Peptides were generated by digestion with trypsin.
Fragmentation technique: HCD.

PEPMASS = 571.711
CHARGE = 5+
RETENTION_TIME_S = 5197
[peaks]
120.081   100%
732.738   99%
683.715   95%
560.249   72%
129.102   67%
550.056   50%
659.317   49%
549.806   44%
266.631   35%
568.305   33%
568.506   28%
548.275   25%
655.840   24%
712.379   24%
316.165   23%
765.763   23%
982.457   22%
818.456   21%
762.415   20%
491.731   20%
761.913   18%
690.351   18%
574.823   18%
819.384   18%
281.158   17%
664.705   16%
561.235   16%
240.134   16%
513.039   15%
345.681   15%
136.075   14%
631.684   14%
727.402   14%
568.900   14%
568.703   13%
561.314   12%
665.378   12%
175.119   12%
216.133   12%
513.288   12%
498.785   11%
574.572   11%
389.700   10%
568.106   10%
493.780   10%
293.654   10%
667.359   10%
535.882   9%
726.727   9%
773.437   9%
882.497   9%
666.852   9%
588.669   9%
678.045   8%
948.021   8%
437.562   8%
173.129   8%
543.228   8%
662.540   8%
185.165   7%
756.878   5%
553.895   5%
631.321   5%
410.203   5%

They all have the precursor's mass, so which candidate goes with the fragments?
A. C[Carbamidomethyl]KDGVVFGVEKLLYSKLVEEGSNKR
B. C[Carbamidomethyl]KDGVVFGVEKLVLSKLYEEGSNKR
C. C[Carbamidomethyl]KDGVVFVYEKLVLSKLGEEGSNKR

Candidate B. Matched b and y fragment ions: 19 for A, 24 for B and 12 for C.

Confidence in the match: firm, 99%
Assigned peaks: 120.081 [imm F], 136.075 [imm Y], 175.119 [y1], 216.133 [SK internal], 281.158 [y5^2], 345.681 [y6^2], 410.203 [y7^2], 437.562 [y11^3], 491.731 [y8^2], 543.228 [b5-NH3], 548.275 [y9^2], 560.249 [b5], 561.314 [y5], 568.106 [precursor-H2O^5], 568.305 [precursor-NH3^5], 568.506 [precursor-NH3^5+i], 568.703 [precursor-NH3^5+2i], 568.900 [precursor-NH3^5+3i], 588.669 [y15^3], 631.321 [a6], 631.684 [y16^3], 655.840 [y11^2], 659.317 [b6], 664.705 [y17^3], 666.852 [b12^2], 667.359 [b12^2+i], 683.715 [y18^3], 690.351 [y6], 712.379 [y12^2], 732.738 [y19^3], 761.913 [y13^2], 762.415 [y13^2+i], 765.763 [y20^3], 818.456 [y14^2], 882.497 [y15^2], 982.457 [y8]